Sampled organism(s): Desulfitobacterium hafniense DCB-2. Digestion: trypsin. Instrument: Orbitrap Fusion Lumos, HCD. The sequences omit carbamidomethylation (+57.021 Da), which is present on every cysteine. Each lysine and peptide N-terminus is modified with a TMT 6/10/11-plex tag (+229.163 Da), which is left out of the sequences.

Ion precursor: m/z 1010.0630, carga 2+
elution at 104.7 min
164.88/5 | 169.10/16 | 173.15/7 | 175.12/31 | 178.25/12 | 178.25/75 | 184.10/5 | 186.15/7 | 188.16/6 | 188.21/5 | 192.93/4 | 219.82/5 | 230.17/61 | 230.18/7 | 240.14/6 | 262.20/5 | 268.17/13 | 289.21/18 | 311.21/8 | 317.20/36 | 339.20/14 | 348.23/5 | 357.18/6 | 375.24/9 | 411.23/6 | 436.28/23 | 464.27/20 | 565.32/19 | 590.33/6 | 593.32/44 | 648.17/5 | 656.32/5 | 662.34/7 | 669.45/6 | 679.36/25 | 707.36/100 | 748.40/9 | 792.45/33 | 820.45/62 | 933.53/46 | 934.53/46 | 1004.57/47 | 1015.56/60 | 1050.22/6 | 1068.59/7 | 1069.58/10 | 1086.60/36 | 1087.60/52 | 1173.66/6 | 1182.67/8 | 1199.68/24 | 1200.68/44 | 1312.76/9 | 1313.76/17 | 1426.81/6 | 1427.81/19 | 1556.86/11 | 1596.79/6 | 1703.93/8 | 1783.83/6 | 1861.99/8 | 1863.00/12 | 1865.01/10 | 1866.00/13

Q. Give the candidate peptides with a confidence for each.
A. SFENILAPAVASNTLSR
Confidence in the match: confident

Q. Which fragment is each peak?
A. 169.10 int AP, 175.12 y1, 230.17 cleaved tag, 240.14 int APA, 268.17 int PAV, 289.21 a1, 317.20 b1, 339.20 int APAV, 357.18 int ENI, 375.24 y3, 436.28 a2, 464.27 b2, 565.32 a3, 590.33 y5, 593.32 b3, 679.36 a4, 707.36 b4, 748.40 y7, 792.45 a5, 820.45 b5, 933.53 b6, 934.53 b6 isotope, 1004.57 b7, 1015.56 y10, 1068.59 y11-H2O, 1086.60 y11, 1199.68 y12, 1312.76 y13, 1426.81 y14

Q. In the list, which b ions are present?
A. b1, b2, b3, b4, b5, b6 and b7.

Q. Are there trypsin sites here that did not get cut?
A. No missed sites.